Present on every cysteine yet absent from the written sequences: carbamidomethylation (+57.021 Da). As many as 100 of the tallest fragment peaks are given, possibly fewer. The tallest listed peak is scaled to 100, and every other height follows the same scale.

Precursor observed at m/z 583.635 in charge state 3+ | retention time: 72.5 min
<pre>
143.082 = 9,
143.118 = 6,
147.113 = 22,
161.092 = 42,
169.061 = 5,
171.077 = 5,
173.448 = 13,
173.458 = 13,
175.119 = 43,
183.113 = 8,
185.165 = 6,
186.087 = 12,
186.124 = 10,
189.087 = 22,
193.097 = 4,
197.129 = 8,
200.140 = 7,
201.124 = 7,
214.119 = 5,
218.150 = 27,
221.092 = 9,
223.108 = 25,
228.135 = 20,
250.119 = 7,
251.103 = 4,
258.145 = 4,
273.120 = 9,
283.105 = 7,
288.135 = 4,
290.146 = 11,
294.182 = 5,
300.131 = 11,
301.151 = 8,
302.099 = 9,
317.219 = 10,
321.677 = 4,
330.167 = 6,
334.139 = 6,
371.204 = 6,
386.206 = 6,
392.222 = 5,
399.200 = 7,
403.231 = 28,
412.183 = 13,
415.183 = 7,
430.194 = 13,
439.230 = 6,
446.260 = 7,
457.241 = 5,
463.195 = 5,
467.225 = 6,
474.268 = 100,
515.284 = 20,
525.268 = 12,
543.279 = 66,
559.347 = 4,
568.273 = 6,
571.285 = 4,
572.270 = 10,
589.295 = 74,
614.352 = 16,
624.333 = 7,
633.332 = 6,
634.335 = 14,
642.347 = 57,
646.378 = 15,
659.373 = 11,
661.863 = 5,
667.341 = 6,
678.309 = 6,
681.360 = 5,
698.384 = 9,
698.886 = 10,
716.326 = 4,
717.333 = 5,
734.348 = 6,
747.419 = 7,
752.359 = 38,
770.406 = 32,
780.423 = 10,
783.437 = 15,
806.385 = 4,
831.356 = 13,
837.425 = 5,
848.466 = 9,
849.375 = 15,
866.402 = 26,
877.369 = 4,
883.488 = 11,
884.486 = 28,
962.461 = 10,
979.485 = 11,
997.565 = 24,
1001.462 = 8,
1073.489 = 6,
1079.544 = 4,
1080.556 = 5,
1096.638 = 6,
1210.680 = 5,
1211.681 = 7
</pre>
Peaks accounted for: y1 (175.119) | y2 (290.146) | y3 (403.231) | y4 (474.268) | y5 (589.295) | y6 (752.359) | y7 (866.402) | y8 (979.485) | b2 (186.124) | b3 (301.151) | b4 (430.194) | b5 (543.279) | b6 (642.347) | b6++ (321.677) | b7 (770.406) | b8 (883.488) | y2-NH3 (273.120) | y3-NH3 (386.206) | y4-NH3 (457.241) | y5-H2O (571.285) | y5-NH3 (572.270) | y6-H2O (734.348) | y7-NH3 (849.375) | y8-NH3 (962.461) | b4-H2O (412.183) | b5-H2O (525.268) | b6-H2O (624.333) | a5 (515.284) | a6 (614.352) | int. VQ-CO (200.140) | int. VQ (228.135) | int. GDE (302.099) | int. GDEI (415.183)
Candidates, best first:
1) KGDEIVQLNYN[+0.9840]AIDR	99%
Calculated mass: 1747.8741 Da; Share of listed intensity explained: 53%; Backbone bonds with an ion: 13 of 14; Observed mass: 1747.883 Da; Order taken from the database: K1-G2

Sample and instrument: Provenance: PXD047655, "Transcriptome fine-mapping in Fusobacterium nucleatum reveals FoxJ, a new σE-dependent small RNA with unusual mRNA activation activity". The sample comes from Fusobacterium nucleatum subsp. nucleatum ATCC 23726. Conditions of this sample: strain: ATCC 23726; material: cells; genome: NZ_CP028109.1. The proteins were cleaved with trypsin. Fragmentation: HCD; instrument: Orbitrap Fusion.